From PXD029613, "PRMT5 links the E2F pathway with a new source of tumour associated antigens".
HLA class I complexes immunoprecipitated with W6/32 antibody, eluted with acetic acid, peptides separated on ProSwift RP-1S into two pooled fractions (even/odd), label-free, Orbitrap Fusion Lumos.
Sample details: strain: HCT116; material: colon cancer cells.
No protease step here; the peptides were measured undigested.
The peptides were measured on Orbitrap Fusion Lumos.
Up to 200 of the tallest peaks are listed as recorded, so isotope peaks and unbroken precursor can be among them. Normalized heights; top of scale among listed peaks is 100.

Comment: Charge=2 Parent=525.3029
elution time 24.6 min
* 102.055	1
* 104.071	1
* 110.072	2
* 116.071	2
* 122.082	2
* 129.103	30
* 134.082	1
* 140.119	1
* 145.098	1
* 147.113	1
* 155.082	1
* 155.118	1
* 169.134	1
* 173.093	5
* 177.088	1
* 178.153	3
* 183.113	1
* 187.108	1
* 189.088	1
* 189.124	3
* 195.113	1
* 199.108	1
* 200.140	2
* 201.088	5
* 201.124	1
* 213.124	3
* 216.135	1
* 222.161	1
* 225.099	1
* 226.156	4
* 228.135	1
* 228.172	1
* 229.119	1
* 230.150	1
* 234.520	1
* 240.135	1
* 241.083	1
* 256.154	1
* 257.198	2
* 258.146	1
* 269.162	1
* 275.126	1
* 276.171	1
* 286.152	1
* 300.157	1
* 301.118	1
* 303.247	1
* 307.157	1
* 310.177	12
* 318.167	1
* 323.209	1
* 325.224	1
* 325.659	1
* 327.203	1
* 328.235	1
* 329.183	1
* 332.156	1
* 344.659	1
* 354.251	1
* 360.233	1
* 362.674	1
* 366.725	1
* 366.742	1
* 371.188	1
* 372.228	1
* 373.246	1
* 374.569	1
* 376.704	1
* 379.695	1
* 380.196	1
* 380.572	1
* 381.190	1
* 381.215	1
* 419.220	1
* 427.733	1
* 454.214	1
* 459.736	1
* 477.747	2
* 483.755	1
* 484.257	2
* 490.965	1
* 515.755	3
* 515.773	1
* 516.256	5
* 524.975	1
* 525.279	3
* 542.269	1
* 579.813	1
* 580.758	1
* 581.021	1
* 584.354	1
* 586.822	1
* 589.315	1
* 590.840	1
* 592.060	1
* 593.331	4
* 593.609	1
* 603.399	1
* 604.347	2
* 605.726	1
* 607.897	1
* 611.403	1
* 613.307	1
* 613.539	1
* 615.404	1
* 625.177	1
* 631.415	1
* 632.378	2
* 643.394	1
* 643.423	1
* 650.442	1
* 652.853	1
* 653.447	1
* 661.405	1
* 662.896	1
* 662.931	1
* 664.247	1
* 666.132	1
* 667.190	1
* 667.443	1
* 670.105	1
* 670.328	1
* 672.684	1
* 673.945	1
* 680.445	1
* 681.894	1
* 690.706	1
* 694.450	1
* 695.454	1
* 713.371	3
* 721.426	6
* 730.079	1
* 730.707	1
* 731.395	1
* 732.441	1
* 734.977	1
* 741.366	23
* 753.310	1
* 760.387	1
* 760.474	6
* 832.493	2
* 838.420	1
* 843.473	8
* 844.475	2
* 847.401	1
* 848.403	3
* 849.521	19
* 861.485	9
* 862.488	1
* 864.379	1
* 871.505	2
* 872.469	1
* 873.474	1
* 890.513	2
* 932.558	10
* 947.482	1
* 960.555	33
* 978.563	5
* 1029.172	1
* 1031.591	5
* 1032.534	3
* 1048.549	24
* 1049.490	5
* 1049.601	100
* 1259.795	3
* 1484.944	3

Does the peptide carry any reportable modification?
No, none to report.

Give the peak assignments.
189.124 is y2 +VA, 318.167 is y3 +E, 593.331 is y5 +FK, 721.426 is y6 +K, 849.521 is y7 +K, 978.563 is y8 +E, 201.088 is b2 +AE, 329.183 is b3 +K, 604.347 is b5 +KF, 732.441 is b6 +K, 366.725 is b6^2, 861.485 is b7 +E, 960.555 is b8 +V, 300.157 is y3-18, 832.493 is y7-17, 843.473 is b7-18, 173.093 is a2, 932.558 is a8, 1049.601 is precursor, 102.055 is imm E, 844.475 is b7-18 M+1, 862.488 is b7 M+1

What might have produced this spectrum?
1. AEKKFKEVA, probability 99%

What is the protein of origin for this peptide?
DnaJ homolog subfamily B member 2 (DNAJB2, P25686), residues 42 to 50.

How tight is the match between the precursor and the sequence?
The calculated value is m/z 525.3031, and the resulting error is -0.4 ppm.